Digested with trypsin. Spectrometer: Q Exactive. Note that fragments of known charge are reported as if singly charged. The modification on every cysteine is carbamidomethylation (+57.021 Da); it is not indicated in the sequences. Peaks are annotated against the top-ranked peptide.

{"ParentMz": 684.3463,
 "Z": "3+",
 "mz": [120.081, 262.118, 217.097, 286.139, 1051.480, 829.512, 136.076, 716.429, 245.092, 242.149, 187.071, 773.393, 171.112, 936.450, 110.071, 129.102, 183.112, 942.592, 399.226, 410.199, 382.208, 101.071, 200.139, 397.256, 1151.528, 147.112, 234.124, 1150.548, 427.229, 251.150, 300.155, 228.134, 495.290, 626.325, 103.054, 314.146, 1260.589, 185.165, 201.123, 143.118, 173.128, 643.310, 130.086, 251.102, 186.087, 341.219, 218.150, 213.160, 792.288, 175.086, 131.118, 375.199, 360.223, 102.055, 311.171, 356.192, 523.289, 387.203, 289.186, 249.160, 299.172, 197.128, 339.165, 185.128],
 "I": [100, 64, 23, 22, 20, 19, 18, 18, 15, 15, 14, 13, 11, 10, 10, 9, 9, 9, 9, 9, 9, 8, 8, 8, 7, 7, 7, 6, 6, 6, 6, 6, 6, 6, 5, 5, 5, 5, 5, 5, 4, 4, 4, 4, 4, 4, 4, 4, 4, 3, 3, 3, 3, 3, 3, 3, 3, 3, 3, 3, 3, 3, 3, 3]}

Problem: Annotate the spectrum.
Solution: 147.112 = y1 +K | 397.256 = y3 +HL | 626.325 = y5 +ND | 773.393 = y6 +F | 387.203 = y6^2 | 936.450 = y7 +Y | 1051.480 = y8 +D | 1150.548 = y9 +V | 262.118 = b2 +FN | 375.199 = b3 +I | 129.102 = y1-H2O | 130.086 = y1-NH3 | 1260.589 = y10-H2O | 245.092 = b2-NH3 | 643.310 = b6-NH3 | 234.124 = a2 | 143.118 = int(IG-CO) | 171.112 = int(IG) | 185.165 = int(VL-CO) | 187.071 = int(GE) | 200.139 = int(NI-CO) | 213.160 = int(VL) | 228.134 = int(NI) | 242.149 = int(LQ) | 251.150 = int(HL) | 286.139 = int(GEV) | 300.155 = int(IGE) | 341.219 = int(VLQ) | 101.071 = immonium Q | 102.055 = immonium E | 110.071 = immonium H | 120.081 = immonium F | 136.076 = immonium Y

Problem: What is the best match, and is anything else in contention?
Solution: FNIGEVLQVDYFNDHLK (0.99)

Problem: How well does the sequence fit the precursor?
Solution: The m/z should be 684.3459 in theory, so the error is +0.5 ppm.

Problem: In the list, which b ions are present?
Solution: b2 and b3.

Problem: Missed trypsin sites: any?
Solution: None present.

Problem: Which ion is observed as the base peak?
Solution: The ion at m/z 120.081 is immonium F, corresponding to the immonium ion of phenylalanine.